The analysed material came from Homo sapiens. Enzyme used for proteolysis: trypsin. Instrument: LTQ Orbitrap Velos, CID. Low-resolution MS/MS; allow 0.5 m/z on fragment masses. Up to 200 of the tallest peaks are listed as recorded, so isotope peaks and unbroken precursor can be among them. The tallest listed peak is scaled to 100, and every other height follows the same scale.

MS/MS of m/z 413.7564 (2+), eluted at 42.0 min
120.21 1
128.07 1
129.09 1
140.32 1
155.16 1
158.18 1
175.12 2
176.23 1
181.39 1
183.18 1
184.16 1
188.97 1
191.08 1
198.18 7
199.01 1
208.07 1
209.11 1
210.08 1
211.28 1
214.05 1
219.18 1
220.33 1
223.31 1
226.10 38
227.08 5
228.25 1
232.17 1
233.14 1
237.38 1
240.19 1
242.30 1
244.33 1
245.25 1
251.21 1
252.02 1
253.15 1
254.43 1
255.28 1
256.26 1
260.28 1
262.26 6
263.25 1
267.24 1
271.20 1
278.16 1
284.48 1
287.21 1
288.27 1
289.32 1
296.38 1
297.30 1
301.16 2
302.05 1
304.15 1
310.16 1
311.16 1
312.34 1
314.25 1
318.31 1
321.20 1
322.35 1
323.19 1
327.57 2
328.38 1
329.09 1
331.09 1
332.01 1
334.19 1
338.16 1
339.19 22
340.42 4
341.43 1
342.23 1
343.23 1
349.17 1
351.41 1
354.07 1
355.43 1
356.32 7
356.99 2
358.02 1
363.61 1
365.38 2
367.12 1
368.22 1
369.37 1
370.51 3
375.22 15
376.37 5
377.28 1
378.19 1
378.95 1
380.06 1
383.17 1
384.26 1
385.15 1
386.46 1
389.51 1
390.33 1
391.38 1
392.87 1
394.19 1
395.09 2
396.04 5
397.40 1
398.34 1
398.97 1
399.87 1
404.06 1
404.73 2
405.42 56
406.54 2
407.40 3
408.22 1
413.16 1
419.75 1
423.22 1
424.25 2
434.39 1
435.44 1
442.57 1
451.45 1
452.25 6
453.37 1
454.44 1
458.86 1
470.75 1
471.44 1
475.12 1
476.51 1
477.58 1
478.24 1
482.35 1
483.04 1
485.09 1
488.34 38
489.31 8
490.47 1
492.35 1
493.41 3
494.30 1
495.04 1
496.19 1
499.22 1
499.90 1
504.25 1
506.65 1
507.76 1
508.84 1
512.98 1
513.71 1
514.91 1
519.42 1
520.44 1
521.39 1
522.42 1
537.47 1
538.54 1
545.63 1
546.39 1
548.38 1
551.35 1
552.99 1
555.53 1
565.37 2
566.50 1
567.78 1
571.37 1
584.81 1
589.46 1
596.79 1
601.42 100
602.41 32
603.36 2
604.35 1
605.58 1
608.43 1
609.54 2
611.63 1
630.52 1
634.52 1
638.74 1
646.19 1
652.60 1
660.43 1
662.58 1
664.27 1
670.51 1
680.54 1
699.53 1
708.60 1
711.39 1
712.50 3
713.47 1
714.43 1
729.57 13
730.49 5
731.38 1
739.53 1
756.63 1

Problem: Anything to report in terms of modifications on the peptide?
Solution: No modifications to list.

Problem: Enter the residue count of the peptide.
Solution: Number of residues: 7.

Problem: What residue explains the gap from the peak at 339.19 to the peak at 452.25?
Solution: The difference is 113.06, which corresponds to leucine or isoleucine (L/I), residue mass 113.08.

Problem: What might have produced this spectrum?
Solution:
1) PQLILSR (99%)

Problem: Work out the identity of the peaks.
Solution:
m/z 198.18: a2
m/z 226.10: b2
m/z 262.26: y2
m/z 339.19: b3
m/z 365.38: y6++
m/z 375.22: y3
m/z 376.37: y3 isotope
m/z 404.73: precursor-H2O++
m/z 452.25: b4
m/z 453.37: b4 isotope
m/z 488.34: y4
m/z 489.31: y4 isotope
m/z 565.37: b5
m/z 566.50: b5 isotope
m/z 601.42: y5
m/z 602.41: y5 isotope
m/z 712.50: y6-NH3
m/z 713.47: y6-NH3 isotope
m/z 729.57: y6
m/z 730.49: y6 isotope